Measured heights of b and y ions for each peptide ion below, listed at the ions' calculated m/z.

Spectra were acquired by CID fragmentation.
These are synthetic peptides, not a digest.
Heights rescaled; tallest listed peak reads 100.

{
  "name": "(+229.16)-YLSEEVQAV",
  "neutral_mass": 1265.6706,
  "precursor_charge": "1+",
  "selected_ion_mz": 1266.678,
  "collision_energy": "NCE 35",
  "peak_list": {"1078.5618": [100.00, "b7"], "1149.5989": [95.02, "b8"], "950.5032": [79.00, "b6"], "851.4348": [75.98, "b5"], "722.3922": [18.99, "b4"], "506.3176": [8.00, "b2"], "593.3496": [7.00, "b3"], "393.2336": [4.00, "b1"]}
}

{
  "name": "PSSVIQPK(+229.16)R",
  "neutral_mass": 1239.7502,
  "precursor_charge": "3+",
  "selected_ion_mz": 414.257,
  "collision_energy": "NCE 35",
  "peak_list": {"572.3560": [100.00, "y8 2+"], "528.8400": [91.02, "y7 2+"], "435.7898": [22.00, "y5 2+"], "379.2477": [15.00, "y4 2+"], "485.3240": [13.00, "y6 2+"], "185.0921": [6.00, "b2"], "315.2184": [4.00, "y3 2+"], "175.1190": [3.00, "y1"], "533.8265": [3.00, "b8 2+"], "612.3351": [3.00, "b6"], "272.1241": [2.00, "b3"], "371.1925": [2.00, "b4"], "484.2766": [2.00, "b5"]}
}

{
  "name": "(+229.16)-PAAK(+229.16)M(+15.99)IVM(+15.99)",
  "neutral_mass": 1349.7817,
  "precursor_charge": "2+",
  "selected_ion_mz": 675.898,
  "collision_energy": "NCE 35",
  "peak_list": {"593.3751": [100.00, "b7 2+"], "543.8409": [42.99, "b6 2+"], "398.2601": [7.00, "b2"], "469.2972": [7.00, "b3"], "487.2989": [5.00, "b5 2+"], "1086.6746": [5.00, "b6"], "826.5551": [4.00, "b4"], "882.4990": [4.00, "y5"], "953.5361": [4.00, "y6"], "441.7531": [3.00, "y5 2+"], "1185.7429": [3.00, "b7"], "265.1216": [2.00, "y2"], "413.7812": [2.00, "b4 2+"], "525.2411": [2.00, "y4"], "973.5905": [2.00, "b5"], "1024.5732": [2.00, "y7"], "512.7903": [1.00, "y7 2+"]}
}

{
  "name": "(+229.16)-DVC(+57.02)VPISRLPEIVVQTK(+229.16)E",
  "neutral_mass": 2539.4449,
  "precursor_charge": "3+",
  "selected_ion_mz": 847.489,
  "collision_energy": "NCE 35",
  "peak_list": {"814.4827": [100.00, "y12 2+"], "804.9527": [87.16, "b12 2+"], "703.3646": [75.73, "b4"], "1098.6348": [70.02, "y17 2+"], "919.5511": [68.55, "y14 2+"], "748.4106": [67.14, "b11 2+"], "345.1971": [57.13, "b1"], "734.4246": [57.13, "y4"], "833.4930": [55.71, "y5"], "1156.6346": [50.00, "b8"], "578.8209": [47.14, "b8 2+"], "604.2962": [44.29, "b3"], "1049.1006": [44.29, "y16 2+"], "1045.6455": [41.43, "y7"], "1271.7408": [35.72, "y9"], "606.3660": [34.28, "y3"], "800.4174": [34.28, "b5"], "635.3630": [31.42, "b9 2+"], "932.5614": [25.71, "y6"], "969.0853": [24.28, "y15 2+"], "904.0211": [22.85, "b14 2+"], "1018.5742": [22.85, "b16 2+"], "683.8893": [18.57, "b10 2+"], "968.0504": [17.14, "b15 2+"], "505.3183": [14.28, "y2"], "854.4869": [14.28, "b13 2+"], "636.3741": [12.85, "y9 2+"], "913.5015": [11.43, "b6"], "1000.5335": [11.43, "b7"], "770.9666": [10.00, "y11 2+"], "444.2656": [8.57, "b2"], "587.8477": [8.57, "y8 2+"], "1384.8250": [8.57, "y10"], "1174.6881": [5.71, "y8"], "1540.9260": [5.71, "y11"], "1608.8981": [4.28, "b12"], "417.2502": [2.86, "y5 2+"], "871.0247": [2.86, "y13 2+"], "367.7159": [1.43, "y4 2+"], "466.7843": [1.43, "y6 2+"], "523.3264": [1.43, "y7 2+"], "1269.7186": [1.43, "b9"], "1495.8140": [1.43, "b11"]}
}

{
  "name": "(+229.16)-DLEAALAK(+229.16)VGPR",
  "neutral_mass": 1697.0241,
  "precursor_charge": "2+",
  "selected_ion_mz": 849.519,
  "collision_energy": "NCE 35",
  "peak_list": {"677.4244": [100.00, "y11 2+"], "785.5195": [33.01, "y5"], "1111.7148": [31.01, "y9"], "587.3238": [23.00, "b3"], "729.3980": [20.00, "b5"], "1353.8416": [17.00, "y11"], "345.1971": [16.00, "b1"], "556.3611": [15.00, "y9 2+"], "658.3609": [15.00, "b4"], "969.6407": [13.00, "y7"], "1040.6777": [12.00, "y8"], "1240.7574": [11.00, "y10"], "685.4264": [9.00, "b9 2+"], "713.9371": [9.00, "b10 2+"], "856.5566": [9.00, "y6"], "458.2812": [8.00, "b2"], "762.4635": [7.00, "b11 2+"], "1369.8456": [7.00, "b9"], "428.2616": [6.00, "y4"], "1523.9198": [6.00, "b11"], "635.8922": [5.00, "b8 2+"], "842.4821": [5.00, "b6"], "913.5192": [5.00, "b7"], "1270.7771": [5.00, "b8"], "329.1932": [4.00, "y3"], "1426.8669": [3.00, "b10"], "428.7820": [2.00, "y6 2+"], "485.3240": [2.00, "y7 2+"], "620.8824": [2.00, "y10 2+"], "272.1717": [1.00, "y2"]}
}

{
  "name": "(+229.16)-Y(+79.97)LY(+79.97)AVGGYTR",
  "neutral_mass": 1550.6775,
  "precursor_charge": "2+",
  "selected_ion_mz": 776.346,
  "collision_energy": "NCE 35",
  "peak_list": {"553.2729": [100.00, "y5"], "999.4191": [75.98, "b5"], "723.3784": [58.98, "y7"], "473.1999": [42.99, "b1"], "900.3507": [36.01, "b4"], "652.3413": [34.01, "y6"], "1079.4922": [33.01, "y9"], "1056.4406": [31.01, "b6"], "496.2514": [29.00, "y4"], "829.3136": [27.00, "b3"], "586.2839": [18.01, "b2"], "1276.5254": [18.01, "b8"], "1113.4620": [17.00, "b7"], "276.1666": [14.00, "y2"], "439.2299": [13.00, "y3"], "966.4081": [13.00, "y8"], "1377.5730": [11.00, "b9"], "277.1401": [2.00, "y5 2+"], "362.1928": [1.00, "y7 2+"], "483.7077": [1.00, "y8 2+"], "540.2497": [1.00, "y9 2+"]}
}

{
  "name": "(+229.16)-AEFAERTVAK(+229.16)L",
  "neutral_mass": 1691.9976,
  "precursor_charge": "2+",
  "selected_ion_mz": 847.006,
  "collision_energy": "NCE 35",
  "peak_list": {"781.4587": [100.00, "b10 2+"], "632.3848": [52.00, "y9 2+"], "760.5130": [29.00, "y5"], "916.6141": [25.00, "y6"], "777.3980": [23.00, "b5"], "430.2499": [13.00, "b2"], "560.3969": [13.00, "y3"], "1263.7622": [11.00, "y9"], "458.8107": [9.00, "y6 2+"], "1204.6523": [9.00, "b9"], "489.3598": [8.00, "y2"], "577.3184": [8.00, "b3"], "648.3555": [8.00, "b4"], "659.4653": [8.00, "y4"], "933.4991": [7.00, "b6"], "1116.6938": [7.00, "y8"], "1133.6152": [7.00, "b8"], "301.2073": [5.00, "b1"], "1392.8048": [5.00, "y10"], "1045.6567": [4.00, "y7"], "602.8298": [3.00, "b9 2+"], "1034.5469": [3.00, "b7"], "558.8505": [2.00, "y8 2+"], "567.3113": [2.00, "b8 2+"], "696.9061": [2.00, "y10 2+"]}
}

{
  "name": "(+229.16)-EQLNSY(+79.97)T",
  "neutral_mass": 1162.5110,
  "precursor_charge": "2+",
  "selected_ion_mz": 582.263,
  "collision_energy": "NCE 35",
  "peak_list": {"714.3984": [100.00, "b4"], "564.1701": [94.92, "y4"], "450.1272": [30.62, "y3"], "801.4304": [26.53, "b5"], "1044.4601": [19.38, "b6"], "363.0952": [16.33, "y2"], "600.3555": [16.33, "b3"], "487.2714": [10.20, "b2"], "677.2542": [5.10, "y5"], "359.2128": [4.08, "b1"], "805.3128": [4.08, "y6"]}
}

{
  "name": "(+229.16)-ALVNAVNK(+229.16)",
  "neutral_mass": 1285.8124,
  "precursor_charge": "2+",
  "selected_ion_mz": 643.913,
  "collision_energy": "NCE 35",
  "peak_list": {"774.4671": [100.00, "y5"], "513.3598": [79.00, "b3"], "414.2914": [66.02, "b2"], "627.4027": [66.02, "b4"], "490.3187": [58.01, "y2"], "873.5355": [56.01, "y6"], "301.2073": [46.00, "b1"], "698.4398": [42.99, "b5"], "986.6196": [39.99, "y7"], "589.3871": [38.99, "y3"], "797.5082": [37.99, "b6"], "660.4242": [27.00, "y4"], "376.2757": [25.00, "y1"], "911.5512": [20.00, "b7"], "387.7372": [4.00, "y5 2+"], "493.8134": [2.00, "y7 2+"], "330.7157": [1.00, "y4 2+"]}
}